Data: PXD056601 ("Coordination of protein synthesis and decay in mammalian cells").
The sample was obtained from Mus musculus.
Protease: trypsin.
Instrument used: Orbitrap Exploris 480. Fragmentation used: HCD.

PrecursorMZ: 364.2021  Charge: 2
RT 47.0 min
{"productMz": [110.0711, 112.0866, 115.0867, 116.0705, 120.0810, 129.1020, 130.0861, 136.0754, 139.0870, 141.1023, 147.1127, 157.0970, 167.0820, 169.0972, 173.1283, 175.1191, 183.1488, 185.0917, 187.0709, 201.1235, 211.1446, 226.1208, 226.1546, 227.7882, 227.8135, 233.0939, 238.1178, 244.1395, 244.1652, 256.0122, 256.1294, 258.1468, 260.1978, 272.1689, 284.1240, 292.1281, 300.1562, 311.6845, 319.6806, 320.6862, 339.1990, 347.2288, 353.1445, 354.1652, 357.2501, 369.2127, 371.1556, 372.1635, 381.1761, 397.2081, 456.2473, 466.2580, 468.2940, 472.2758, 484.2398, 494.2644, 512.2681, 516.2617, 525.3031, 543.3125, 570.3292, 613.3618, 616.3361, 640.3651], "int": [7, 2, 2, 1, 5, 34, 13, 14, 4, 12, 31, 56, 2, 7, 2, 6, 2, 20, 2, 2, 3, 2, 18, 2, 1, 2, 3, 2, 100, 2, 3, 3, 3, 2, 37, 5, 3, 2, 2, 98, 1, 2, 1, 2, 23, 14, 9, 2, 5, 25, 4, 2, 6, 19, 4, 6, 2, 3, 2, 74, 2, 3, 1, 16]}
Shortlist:
1. SPADLPK [high]
PTMs: none | Matched intensity: 84% | Cleavages seen: 6 of 6 | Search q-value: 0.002 | From protein: Cathepsin Z (Ctsz, Q9WUU7) | Taxon: Mus musculus
Labelled peaks: 147.1127 [y1] | 244.1652 [y2] | 357.2501 [y3] | 472.2758 [y4] | 543.3125 [y5] | 640.3651 [y6] | 320.6862 [y6^2+] | 185.0917 [b2] | 256.1294 [b3] | 371.1556 [b4] | 484.2398 [b5] | 129.1020 [y1-H2O] | 130.0861 [y1-NH3] | 226.1546 [y2-H2O] | 525.3031 [y5-H2O] | 311.6845 [y6-H2O^2+] | 167.0820 [b2-H2O] | 238.1178 [b3-H2O] | 353.1445 [b4-H2O] | 157.0970 [a2] | 456.2473 [a5] | 141.1023 [internal-PA-CO] | 169.0972 [internal-PA] | 183.1488 [internal-LP-CO] | 187.0709 [internal-AD] | 211.1446 [internal-LP] | 284.1240 [internal-PAD] | 300.1562 [internal-ADL] | 397.2081 [internal-PADL]